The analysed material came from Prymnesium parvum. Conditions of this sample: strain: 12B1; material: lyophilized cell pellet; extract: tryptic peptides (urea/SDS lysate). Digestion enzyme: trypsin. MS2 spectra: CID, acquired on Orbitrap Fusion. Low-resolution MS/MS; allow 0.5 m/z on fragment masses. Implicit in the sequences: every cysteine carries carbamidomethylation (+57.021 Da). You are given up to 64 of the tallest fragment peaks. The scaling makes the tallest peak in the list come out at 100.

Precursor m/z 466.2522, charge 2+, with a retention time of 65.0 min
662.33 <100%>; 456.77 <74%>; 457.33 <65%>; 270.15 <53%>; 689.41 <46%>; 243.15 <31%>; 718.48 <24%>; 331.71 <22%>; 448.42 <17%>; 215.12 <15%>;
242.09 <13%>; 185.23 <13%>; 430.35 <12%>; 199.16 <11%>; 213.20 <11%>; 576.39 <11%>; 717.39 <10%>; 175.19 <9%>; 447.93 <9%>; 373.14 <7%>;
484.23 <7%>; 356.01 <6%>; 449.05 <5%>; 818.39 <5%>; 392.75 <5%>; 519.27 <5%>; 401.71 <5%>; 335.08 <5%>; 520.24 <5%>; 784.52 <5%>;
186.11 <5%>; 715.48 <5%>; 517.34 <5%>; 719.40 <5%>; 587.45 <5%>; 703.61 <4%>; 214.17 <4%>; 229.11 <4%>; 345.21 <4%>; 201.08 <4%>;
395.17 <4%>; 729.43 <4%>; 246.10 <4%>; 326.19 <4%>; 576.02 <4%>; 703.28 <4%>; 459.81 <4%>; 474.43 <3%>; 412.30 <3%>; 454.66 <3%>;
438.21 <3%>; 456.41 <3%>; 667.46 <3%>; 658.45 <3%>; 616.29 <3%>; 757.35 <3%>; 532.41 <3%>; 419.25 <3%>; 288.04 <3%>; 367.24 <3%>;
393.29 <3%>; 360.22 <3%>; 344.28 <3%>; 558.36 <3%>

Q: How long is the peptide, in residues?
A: Its length is 7 residues.

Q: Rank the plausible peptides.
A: LELQLCR
Posterior probability: 99%

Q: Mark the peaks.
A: 456.77 = precursor-18(2+), 689.41 = y5, 243.15 = b2, 448.42 = y3, 215.12 = a2, 430.35 = y3-18, 576.39 = y4, 175.19 = y1, 484.23 = b4, 818.39 = y6, 335.08 = y2, 757.35 = b6

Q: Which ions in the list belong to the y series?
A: y1, y2, y3, y4, y5 and y6.